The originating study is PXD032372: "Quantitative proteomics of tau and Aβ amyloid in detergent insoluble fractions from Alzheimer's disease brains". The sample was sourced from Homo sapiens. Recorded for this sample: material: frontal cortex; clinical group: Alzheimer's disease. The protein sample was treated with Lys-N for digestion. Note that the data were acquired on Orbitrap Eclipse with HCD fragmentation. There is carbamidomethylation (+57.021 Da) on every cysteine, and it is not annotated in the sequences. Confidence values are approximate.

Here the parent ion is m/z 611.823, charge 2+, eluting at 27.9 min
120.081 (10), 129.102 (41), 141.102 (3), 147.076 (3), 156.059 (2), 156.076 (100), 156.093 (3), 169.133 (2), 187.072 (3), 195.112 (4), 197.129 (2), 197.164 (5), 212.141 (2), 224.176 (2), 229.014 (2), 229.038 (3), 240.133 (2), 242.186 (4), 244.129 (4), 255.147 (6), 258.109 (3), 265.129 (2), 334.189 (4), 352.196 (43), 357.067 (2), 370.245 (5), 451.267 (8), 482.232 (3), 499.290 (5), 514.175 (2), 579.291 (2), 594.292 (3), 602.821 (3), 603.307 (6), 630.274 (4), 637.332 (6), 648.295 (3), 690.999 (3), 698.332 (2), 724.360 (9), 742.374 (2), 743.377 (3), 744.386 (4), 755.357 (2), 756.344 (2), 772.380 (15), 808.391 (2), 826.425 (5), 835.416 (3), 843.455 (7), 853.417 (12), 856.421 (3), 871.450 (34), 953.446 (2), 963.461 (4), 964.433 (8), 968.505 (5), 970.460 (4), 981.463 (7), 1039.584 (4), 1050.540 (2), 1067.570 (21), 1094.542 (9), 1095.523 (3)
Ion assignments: y_1 +H 156.08 | y_2 +V 255.15 | y_3 +P 352.20 | y_4 +V 451.27 | y_6 +GE 637.33 | y_7 +S 724.36 | y_8 +E 853.42 | y_9 +Q 981.46 | y_10 +L 1094.54 | b_2 +KL 242.19 | b_3 +Q 370.25 | b_4 +E 499.29 | b_7 +SGE 772.38 | b_8 +V 871.45 | b_9 +P 968.51 | b_10 +V 1067.57 | y_3-H2O 334.19 | y_9-H2O 963.46 | y_9-NH3 964.43 | y_9-H2O^2 482.23 | b_2-H2O 224.18 | b_7-NH3 755.36 | b_10-NH3 1050.54 | a_7 744.39 | a_8 843.46 | a_10 1039.58 | parent-H2O^2 602.82 | parent-NH3^2 603.31 | internal VP-CO 169.13 | internal GE 187.07 | internal VP 197.13 | internal QE 258.11
Peptide: KLQESGEVPVH 99%
Modified residues: none
Explained intensity: 72%
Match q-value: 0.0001
From protein: Protein lin-7 homolog A (LIN7A, O14910)
Protein positions: 38-48